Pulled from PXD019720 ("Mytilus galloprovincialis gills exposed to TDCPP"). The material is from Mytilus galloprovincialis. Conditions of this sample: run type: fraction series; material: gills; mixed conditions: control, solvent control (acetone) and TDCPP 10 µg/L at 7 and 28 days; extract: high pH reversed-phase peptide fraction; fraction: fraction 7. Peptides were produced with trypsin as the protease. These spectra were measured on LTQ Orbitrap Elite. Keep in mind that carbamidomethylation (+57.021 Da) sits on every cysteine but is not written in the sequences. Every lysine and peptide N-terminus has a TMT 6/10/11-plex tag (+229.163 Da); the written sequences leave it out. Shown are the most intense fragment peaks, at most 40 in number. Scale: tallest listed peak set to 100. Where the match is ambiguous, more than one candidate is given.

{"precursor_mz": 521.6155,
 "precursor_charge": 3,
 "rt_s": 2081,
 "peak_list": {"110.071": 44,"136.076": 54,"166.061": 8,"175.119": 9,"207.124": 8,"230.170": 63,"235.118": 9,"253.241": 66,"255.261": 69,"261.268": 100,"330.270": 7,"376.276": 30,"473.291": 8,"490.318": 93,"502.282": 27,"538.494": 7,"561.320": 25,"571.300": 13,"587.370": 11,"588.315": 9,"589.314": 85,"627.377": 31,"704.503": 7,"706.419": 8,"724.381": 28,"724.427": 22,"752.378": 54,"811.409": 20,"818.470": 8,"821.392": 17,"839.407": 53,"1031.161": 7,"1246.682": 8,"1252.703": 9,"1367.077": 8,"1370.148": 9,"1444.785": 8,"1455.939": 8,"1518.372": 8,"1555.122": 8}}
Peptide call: NTGSYSPHNK, 99%
Modifications: only the fixed ones
Molecular formula: C62[13C]8H109N17[15N]2O21
Mass error: -0.5 ppm
Cleavages seen: 7 of 9
Protein: Enhancer of rudimentary homolog (MGAL_10B045026, A0A8B6H5I3)
Protein's organism: Mytilus galloprovincialis
Observed mass: 1561.825 Da
Order not fixed by the main ion series: N1-G3
Peak assignments: 110.071 = immonium H, 136.076 = immonium Y, 207.124 = internal PH-CO, 230.170 = tag ion, 235.118 = internal PH, 376.276 = y1, 473.291 = y2-NH3, 490.318 = y2, 502.282 = b3, 561.320 = a4, 571.300 = b4-H2O, 589.314 = b4, 627.377 = y3, 706.419 = y4-H2O, 724.381 = a5, 724.427 = y4, 752.378 = b5, 811.409 = a6, 821.392 = b6-H2O, 839.407 = b6